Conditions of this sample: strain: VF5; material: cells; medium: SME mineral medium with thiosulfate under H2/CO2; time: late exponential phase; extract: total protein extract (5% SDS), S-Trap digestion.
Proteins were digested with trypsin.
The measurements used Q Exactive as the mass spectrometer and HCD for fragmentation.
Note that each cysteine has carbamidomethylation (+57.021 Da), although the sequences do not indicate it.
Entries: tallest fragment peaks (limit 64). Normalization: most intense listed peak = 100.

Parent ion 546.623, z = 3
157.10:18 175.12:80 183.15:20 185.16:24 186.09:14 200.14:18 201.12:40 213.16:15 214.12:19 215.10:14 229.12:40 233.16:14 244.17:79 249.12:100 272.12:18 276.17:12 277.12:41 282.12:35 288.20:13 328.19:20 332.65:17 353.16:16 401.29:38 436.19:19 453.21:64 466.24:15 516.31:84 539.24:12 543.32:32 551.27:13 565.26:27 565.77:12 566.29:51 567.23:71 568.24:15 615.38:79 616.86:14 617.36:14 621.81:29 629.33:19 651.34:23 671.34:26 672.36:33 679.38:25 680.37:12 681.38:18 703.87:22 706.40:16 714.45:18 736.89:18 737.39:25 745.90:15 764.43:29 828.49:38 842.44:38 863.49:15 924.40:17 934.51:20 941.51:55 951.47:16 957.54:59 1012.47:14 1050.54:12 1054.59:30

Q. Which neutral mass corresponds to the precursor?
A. 1636.847 Da, found by subtracting 1.00728 from the m/z and multiplying the difference by 3.

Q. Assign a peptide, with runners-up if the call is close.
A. FEEFKENVVDLLR [near certain, 99%]

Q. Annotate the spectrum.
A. 175.12 (y1), 288.20 (y2), 401.29 (y3), 516.31 (y4), 615.38 (y5), 714.45 (y6), 828.49 (y7), 957.54 (y8), 543.32 (y9(2+)), 616.86 (y10(2+)), 681.38 (y11(2+)), 745.90 (y12(2+)), 277.12 (b2), 924.40 (b7), 672.36 (y11-H2O(2+)), 736.89 (y12-H2O(2+)), 737.39 (y12-NH3(2+)), 332.65 (b5-NH3(2+)), 249.12 (a2), 328.19 (internal-VDL), 617.36 (y10(2+) isotope)

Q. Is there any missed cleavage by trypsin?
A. The count is 1, after K5.